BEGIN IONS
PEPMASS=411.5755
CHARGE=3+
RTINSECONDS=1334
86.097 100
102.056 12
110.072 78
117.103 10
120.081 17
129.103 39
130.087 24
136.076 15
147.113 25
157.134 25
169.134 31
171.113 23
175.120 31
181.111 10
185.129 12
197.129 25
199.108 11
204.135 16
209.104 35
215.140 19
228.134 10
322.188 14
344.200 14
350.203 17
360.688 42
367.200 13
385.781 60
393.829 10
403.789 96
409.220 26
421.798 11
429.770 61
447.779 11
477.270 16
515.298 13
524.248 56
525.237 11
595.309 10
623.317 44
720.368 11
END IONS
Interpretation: LAHALLHTQTK (highly likely, 90%)
Modifications: none | Molecular formula: C55H93N17O15 | Calculated mass: 1231.7037 Da | Mass error: +0.8 ppm | Source protein: Rab3 GTPase-activating protein non-catalytic subunit (RAB3GAP2, Q9H2M9) | Position in protein: 1312-1322 | Protein's organism: Homo sapiens | Order taken from the database: L1-A2, A4-H7, T8-T10
Identified fragments: y1 147.113 | y4 477.270 | y9^3 350.203 | b2 185.129 | b3 322.188 | y1-H2O 129.103 | y1-NH3 130.087 | a2 157.134 | imm. L/I 86.097 | imm. H 110.072
Likely co-fragmented peptide: TPVDYAR (2+), giving y1 175.120 | b2 199.108 | y3 409.220 | y4 524.248 | y5 623.317 | y6 720.368

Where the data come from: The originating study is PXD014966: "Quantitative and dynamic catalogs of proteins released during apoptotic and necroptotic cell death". The analysed material came from Homo sapiens. Experimental condition: time: 7 h; method: label-free. Cleaved with trypsin. Precursor fragmentation: HCD.